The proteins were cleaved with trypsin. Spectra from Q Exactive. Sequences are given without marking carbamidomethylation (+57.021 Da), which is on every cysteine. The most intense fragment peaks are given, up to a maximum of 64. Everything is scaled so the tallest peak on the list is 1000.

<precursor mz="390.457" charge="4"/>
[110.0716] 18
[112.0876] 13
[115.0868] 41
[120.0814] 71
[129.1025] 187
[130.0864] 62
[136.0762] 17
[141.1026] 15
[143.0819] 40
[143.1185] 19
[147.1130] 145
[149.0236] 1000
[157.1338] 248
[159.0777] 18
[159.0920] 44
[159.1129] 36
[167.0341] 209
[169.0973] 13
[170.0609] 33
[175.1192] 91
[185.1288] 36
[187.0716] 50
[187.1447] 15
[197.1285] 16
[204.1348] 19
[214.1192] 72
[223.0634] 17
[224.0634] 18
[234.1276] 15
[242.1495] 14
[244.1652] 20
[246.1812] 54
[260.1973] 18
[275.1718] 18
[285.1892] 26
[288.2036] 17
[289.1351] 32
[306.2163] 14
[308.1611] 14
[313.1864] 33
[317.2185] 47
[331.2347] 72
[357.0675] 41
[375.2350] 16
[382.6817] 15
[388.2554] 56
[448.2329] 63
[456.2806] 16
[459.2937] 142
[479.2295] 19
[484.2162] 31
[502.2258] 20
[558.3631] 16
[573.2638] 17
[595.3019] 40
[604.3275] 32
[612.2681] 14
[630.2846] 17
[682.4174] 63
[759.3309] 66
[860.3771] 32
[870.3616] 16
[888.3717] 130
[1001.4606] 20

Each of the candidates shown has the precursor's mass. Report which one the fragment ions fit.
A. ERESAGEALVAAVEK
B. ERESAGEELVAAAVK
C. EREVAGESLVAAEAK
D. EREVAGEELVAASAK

The answer is ERESAGEELVAAAVK, option B. b and y ions with a match: 5 for A, 13 for B, 1 for C and 1 for D.

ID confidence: confident
Matched peaks: 112.0876 [immonium R-NH3] | 129.1025 [y1-H2O] | 130.0864 [y1-NH3] | 147.1130 [y1] | 159.1129 [y3²⁺] | 214.1192 [int. AAA] | 242.1495 [int. VAA] | 246.1812 [y2] | 313.1864 [int. VAAA] | 317.2185 [y3] | 388.2554 [y4] | 459.2937 [y5] | 484.2162 [b4-H2O] | 502.2258 [b4] | 558.3631 [y6] | 573.2638 [b5] | 612.2681 [b6-H2O] | 630.2846 [b6] | 759.3309 [b7] | 860.3771 [a8] | 870.3616 [b8-H2O] | 888.3717 [b8] | 1001.4606 [b9]